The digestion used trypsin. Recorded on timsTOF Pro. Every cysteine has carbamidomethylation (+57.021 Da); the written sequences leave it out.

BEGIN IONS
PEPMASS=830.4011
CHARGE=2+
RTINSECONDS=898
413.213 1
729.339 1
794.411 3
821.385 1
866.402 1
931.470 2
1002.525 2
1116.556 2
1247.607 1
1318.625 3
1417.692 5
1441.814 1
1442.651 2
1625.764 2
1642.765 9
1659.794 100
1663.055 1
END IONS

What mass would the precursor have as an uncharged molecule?
1658.788 Da = 2 × (m/z − 1.00728).

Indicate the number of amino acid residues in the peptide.
Residues: 15.

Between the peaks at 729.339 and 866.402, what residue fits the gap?
gap=137.063; residue=histidine (H); residue mass=137.059

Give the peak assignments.
794.41 y7, 931.47 y8 +H, 1002.53 y9 +A, 1116.56 y10 +N, 1247.61 y11 +M, 1318.63 y12 +A, 1417.69 y13 +V, 413.21 b4, 729.34 b7 +MNA, 866.40 b8 +H, 1442.65 b13, 821.39 parent-H2O^2, 1659.79 parent

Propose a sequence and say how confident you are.
NQVAMNAHNTVFDAK - secure, 99%

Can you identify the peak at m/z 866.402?
What appears at m/z 866.402 is b8, namely the first 8 residues (NQVAMNAH), charge 1+.